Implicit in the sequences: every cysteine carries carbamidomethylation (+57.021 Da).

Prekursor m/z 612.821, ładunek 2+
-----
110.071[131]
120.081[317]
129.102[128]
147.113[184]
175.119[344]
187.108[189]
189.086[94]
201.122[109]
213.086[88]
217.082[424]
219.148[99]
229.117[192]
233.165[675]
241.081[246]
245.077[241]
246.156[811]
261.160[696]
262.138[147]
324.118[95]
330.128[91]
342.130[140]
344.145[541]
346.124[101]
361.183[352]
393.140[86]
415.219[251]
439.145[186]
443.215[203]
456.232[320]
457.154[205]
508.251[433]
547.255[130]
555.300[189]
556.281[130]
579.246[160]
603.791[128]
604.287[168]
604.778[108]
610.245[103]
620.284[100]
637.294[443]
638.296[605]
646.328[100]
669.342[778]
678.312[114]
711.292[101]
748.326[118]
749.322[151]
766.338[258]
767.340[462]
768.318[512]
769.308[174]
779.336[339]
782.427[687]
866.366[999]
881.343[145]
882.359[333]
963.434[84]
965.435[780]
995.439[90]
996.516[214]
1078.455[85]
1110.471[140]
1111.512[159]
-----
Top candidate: LDDVINVSGHR (prob. 0.99)
Share of listed intensity explained: 24%
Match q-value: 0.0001
Stretches of unproven order: S8-H10
What each peak is: 110.071 is imm H, 175.119 is y1, 201.122 is a2, 229.117 is b2, 330.128 is int(DDV), 344.145 is b3, 415.219 is a4, 443.215 is b4, 456.232 is y4, 555.300 is y5, 556.281 is y10(2+), 669.342 is y6, 782.427 is y7, 996.516 is y9

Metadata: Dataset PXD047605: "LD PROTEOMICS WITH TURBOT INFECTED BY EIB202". Biological source: Scophthalmus maximus. The sample: material: liver lipid droplets; time: 48 hours post-injection; treatment: PBS injection (control). For digestion, trypsin was used. Acquisition details: instrument Q Exactive HF, fragmentation HCD.